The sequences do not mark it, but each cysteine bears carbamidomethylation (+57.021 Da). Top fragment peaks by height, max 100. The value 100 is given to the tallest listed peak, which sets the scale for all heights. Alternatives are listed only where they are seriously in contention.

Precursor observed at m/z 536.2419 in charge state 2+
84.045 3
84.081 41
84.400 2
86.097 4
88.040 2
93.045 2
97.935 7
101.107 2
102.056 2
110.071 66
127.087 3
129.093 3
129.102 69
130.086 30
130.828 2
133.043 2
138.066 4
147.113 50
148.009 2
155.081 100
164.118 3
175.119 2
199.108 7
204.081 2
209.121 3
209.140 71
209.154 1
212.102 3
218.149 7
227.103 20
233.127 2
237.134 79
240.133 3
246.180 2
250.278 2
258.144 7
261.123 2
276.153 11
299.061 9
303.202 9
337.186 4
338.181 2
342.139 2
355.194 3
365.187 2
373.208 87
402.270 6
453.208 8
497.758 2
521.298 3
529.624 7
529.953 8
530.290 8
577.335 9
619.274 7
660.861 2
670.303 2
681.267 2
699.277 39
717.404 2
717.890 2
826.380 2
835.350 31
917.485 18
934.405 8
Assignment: HVTDMDPEK 99%
Chemical formula: C44H70N12O17S | Calculated monoisotopic mass: 1070.4703 Da | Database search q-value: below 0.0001 | Protein's organism: Nematostella vectensis | Precursor neutral mass: 1070.469 Da | Order not shown by the fragments: H1-V2, M5-D6
Peak annotations: E-H2O immonium (84.05), K-NH3 immonium (84.08), D immonium (88.04), K immonium (101.11), E immonium (102.06), H immonium (110.07), y1-H2O (129.10), y1-NH3 (130.09), y1 (147.11), internal PE-CO (199.11), a2 (209.14), internal PE (227.10), b2 (237.13), y2-H2O (258.14), y2 (276.15), b3 (338.18), y3-H2O (355.19), y3 (373.21), b4 (453.21), y5 (619.27), b6-H2O (681.27), b6 (699.28), y7 (835.35)

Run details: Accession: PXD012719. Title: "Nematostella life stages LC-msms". The sample comes from Nematostella vectensis. Proteolysis: trypsin. For these measurements the instrument was Q Exactive and fragmentation was done by HCD.